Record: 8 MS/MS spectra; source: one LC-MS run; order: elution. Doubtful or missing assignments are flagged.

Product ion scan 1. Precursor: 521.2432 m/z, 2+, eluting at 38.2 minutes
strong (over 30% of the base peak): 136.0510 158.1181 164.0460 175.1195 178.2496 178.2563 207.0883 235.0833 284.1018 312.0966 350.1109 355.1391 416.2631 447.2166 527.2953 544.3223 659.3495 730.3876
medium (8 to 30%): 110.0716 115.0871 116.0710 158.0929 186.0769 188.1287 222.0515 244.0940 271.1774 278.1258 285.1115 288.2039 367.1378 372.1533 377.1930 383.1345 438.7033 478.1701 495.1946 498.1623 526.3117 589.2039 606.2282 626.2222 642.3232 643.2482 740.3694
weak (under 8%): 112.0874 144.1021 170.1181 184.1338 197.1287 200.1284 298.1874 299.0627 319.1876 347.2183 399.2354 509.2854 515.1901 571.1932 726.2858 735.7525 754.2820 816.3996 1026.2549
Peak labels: none made
Peptide matches: not identified

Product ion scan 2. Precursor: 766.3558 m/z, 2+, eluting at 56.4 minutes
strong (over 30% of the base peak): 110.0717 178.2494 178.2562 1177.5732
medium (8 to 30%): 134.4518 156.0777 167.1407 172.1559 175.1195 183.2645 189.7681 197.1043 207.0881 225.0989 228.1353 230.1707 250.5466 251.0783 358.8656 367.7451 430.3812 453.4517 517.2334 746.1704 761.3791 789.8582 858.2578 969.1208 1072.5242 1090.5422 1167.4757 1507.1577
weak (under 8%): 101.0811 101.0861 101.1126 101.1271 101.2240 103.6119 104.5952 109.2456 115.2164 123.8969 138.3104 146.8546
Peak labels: none made
Peptide matches: none found

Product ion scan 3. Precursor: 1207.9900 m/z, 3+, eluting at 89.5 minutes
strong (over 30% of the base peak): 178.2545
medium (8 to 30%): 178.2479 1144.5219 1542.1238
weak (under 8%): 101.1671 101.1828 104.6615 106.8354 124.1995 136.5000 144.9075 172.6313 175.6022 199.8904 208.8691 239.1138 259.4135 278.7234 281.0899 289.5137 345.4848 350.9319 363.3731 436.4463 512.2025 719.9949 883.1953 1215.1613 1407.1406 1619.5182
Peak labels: none made
Peptide matches: not identified

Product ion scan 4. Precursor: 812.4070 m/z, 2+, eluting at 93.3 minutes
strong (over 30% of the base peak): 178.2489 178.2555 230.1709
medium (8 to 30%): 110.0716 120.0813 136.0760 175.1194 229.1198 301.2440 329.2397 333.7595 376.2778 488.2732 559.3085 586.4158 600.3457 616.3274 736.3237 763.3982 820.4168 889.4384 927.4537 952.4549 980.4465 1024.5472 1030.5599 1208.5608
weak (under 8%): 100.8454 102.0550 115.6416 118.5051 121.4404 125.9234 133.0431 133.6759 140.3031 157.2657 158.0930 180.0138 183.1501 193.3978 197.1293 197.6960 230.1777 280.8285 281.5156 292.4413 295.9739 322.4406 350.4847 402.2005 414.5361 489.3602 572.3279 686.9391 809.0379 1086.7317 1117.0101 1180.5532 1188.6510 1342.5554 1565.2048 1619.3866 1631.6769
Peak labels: 559.3085 b3 +(tmt)-NSQ, 616.3274 b4 +G, 763.3982 b5 +F, 820.4168 b6 +G, 980.4465 b7 +C(cam), 1208.5608 b9 +VE, 952.4549 a7, 102.0550 immonium E, 120.0813 immonium F, 133.0431 immonium C(cam), 230.1709 whole tag
Peptide matches: {"(tmt)-NSQGFGC(cam)VEIING": "70%"}

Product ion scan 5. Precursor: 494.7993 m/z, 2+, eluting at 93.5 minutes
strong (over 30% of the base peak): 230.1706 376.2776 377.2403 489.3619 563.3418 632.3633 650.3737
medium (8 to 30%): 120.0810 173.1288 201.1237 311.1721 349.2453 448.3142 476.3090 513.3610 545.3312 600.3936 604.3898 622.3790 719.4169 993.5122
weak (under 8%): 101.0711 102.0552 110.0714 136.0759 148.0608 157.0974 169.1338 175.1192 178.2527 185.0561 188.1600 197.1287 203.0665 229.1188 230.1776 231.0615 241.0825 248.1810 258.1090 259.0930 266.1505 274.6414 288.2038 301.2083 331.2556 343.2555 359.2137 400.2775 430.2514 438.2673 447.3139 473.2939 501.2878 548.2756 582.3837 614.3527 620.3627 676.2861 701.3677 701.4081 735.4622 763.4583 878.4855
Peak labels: 148.0608 y1 +E, 343.2555 b1 +(tmt)-L, 400.2775 b2 +G, 513.3610 b3 +I, 600.3936 b4 +S, 258.1090 y2-H2O, 259.0930 y2-NH3, 582.3837 b4-H2O, 101.0711 immonium Q, 102.0552 immonium E, 230.1706 whole tag
Peptide matches: {"(tmt)-LGISIQE": "55%"}

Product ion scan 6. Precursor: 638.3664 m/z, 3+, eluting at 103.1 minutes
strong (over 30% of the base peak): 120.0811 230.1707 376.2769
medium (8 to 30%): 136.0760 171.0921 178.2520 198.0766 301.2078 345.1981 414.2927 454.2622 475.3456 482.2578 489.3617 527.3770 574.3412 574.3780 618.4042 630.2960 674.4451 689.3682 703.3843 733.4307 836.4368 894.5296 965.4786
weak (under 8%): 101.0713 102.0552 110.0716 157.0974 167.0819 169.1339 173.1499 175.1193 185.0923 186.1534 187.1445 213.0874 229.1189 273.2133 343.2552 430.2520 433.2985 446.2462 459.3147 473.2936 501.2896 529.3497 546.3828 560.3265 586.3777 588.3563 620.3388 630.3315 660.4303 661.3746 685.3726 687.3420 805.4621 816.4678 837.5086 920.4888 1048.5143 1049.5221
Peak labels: 376.2769 y1 +K(tmt), 475.3456 y2 +V, 805.4621 y5 +SDQ, 920.4888 y6 +D, 301.2078 b1 +(tmt)-A, 414.2927 b2 +I, 527.3770 b3 +L, 674.4451 b4 +F, 837.5086 b5 +Y, 894.5296 b6 +G, 586.3777 y3-NH3, 273.2133 a1, 101.0713 immonium Q, 120.0811 immonium F, 136.0760 immonium Y, 230.1707 whole tag
Peptide matches: {"(tmt)-AILFYGVDSDQVK(tmt)": "99%"}
Chemical formula: C83[13C]8H143N17[15N]2O25
Cleavages seen: 10 of 12
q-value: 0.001

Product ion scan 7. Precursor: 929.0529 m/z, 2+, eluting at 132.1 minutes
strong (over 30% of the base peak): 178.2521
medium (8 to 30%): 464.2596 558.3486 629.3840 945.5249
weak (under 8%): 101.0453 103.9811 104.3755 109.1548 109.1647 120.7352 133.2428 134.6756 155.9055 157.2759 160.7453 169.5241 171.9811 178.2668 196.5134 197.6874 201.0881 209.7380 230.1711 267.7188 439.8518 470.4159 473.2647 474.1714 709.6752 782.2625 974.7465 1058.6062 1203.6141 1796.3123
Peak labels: none made
Peptide matches: unidentified

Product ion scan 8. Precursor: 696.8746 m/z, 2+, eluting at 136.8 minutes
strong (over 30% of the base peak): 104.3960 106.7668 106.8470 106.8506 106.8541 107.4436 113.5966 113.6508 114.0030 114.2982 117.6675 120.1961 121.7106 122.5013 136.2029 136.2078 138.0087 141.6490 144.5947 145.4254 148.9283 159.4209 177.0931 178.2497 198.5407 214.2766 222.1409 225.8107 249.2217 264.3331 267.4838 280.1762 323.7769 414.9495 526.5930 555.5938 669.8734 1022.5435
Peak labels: none made
Peptide matches: unknown

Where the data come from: The sample is from Desulfitobacterium hafniense DCB-2. Conditions of this sample: strain: DCB-2; material: cells; extract: OFF-Gel peptide fraction; fraction: 01. The peptides result from digestion with trypsin. The mass spectrometer used was Orbitrap Fusion Lumos, with HCD as the fragmentation method.